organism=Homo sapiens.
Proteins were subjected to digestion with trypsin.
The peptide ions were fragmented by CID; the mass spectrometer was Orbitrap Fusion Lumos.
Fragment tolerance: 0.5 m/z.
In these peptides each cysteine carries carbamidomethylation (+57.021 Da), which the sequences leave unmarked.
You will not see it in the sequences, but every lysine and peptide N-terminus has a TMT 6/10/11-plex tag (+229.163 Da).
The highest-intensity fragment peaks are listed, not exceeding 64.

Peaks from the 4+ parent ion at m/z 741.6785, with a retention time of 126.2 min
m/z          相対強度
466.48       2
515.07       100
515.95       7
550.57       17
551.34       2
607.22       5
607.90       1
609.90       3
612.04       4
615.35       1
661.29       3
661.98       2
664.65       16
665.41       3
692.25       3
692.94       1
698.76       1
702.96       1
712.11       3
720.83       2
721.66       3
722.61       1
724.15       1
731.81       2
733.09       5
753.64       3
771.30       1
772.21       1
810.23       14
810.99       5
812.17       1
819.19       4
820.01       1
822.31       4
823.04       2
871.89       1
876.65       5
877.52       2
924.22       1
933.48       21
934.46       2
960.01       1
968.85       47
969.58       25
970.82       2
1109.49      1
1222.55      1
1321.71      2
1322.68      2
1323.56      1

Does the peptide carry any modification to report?
Nope.

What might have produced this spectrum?
AQLSDYSDIVTTLDLAPPTKK (almost certain)

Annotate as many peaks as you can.
466.48 -> y4^2+; 550.57 -> y6^2+; 664.65 -> y8^2+; 822.31 -> y11^2+; 1321.71 -> b10; 661.29 -> b10^2+; 819.19 -> b13^2+; 876.65 -> b14^2+; 933.48 -> b15^2+; 968.85 -> b16^2+; 810.23 -> b13-H2O^2+; 515.07 -> y5^2+ or y10^3+; 1322.68 -> b10 isotope

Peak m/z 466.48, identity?
m/z 466.48 = y4^2+; the last 4 residues (PTKK), charge 2+.

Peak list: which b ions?
b10, b13, b14, b15 and b16.

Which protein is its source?
Double-strand-break repair protein rad21 homolog (RAD21, O60216), residues 339 to 359.